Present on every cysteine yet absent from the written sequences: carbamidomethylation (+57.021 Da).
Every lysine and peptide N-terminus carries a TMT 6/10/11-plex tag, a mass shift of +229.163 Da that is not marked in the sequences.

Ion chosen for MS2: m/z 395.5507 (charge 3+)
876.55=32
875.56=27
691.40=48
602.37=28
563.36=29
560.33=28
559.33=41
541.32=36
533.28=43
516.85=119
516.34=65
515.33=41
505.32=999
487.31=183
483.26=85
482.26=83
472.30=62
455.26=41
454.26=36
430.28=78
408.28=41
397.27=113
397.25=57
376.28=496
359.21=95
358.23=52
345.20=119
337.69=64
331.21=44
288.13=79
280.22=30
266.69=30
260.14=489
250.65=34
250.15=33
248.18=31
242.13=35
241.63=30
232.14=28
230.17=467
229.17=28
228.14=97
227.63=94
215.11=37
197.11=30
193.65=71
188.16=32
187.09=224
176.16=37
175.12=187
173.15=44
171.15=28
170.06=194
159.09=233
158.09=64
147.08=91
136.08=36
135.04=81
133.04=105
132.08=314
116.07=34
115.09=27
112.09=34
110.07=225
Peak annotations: 175.12 -> y1 +R; 232.14 -> y2 +G; 331.21 -> y3 +V; 430.28 -> y4 +V; 345.20 -> b1 +D; 482.26 -> b2 +H; 241.63 -> b2++; 158.09 -> y1-NH3; 215.11 -> y2-NH3; 454.26 -> a2; 110.07 -> Imm-H; 112.09 -> Imm-R-NH3; 133.04 -> Imm-C(cam); 230.17 -> tag ion
Peptide call: DHCIVVGR [fairly high, 90%]
Calculated mass: 1183.6335 Da; Precursor mass error: -2.7 ppm; Explained intensity: 23%; Bonds covered: 6 of 7; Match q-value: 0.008; Taxon: Saccharomyces cerevisiae; Precursor neutral mass: 1183.630 Da; Residues whose order the peaks leave open: C3-I4

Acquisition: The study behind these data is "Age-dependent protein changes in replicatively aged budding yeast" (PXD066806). The sample was taken from Saccharomyces cerevisiae. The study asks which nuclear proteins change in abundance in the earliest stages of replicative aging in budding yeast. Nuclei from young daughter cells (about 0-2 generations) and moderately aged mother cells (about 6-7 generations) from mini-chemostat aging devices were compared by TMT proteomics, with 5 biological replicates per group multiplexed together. Recorded for this sample: strain: BY4743 (diploid); material: isolated nuclei. The protease used was trypsin. Note that the instrument was Q Exactive.